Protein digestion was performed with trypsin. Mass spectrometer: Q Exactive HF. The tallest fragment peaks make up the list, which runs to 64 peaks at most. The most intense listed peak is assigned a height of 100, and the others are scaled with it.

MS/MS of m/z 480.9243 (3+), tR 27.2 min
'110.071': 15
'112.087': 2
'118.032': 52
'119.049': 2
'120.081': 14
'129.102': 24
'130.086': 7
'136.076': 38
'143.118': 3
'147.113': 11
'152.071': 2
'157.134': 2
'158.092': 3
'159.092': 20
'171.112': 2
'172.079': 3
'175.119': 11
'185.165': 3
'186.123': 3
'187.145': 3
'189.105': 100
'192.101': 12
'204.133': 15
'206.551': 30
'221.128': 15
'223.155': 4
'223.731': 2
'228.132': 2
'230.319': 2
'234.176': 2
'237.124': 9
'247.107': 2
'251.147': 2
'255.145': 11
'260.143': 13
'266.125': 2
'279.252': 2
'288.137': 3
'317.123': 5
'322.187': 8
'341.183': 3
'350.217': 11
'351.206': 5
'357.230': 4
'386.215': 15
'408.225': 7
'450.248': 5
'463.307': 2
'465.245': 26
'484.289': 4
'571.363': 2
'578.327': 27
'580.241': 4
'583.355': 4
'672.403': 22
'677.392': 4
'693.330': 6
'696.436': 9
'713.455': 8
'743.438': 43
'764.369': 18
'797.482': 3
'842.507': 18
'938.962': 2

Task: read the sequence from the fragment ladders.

Neutral mass 1439.751 Da (precursor m/z 480.9243, 3+).

y ladder as read from the C-terminus, with water plus a proton (19.018) as the base:
y1 147.113: +128.095 = K
y2 204.133: +57.020 = G
y3 351.206: +147.073 = F
y4 408.225: +57.019 = G
y5 465.245: +57.020 = G
y6 578.327: +113.082 = L/I
y7 677.392: +99.065 = V
Remaining mass between the last y ion and MH+: 763.37 = an unread stretch

b ladder, starting at 1.007 for a proton, read from the N-terminus:
b 322.187: +321.180 = an unread stretch
b 450.248: +128.061 = Q
b 693.330: +243.082 = perhaps D + Q, or E + N, or G + W (order unknown)
b 764.369: +71.039 = A

That gives <321.180>Q<243.082>AVLGGFGK; these steps do not settle the rest. Any L could be I.

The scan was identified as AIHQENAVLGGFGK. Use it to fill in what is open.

AIH weighs 321.180, for the gap of 321.180.
EN weighs 243.086, for the gap of 243.082.
Peptide mass: 1439.752 Da (calculated).

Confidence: 0.99
Fragment ions: 110.071 -> immonium H | 120.081 -> immonium F | 129.102 -> y1-H2O | 130.086 -> y1-NH3 | 147.113 -> y1 | 157.134 -> a2 | 186.123 -> y2-H2O | 204.133 -> y2 | 322.187 -> b3 | 351.206 -> y3 | 408.225 -> y4 | 450.248 -> b4 | 465.245 -> y5 | 578.327 -> y6 | 677.392 -> y7 | 693.330 -> b6 | 764.369 -> b7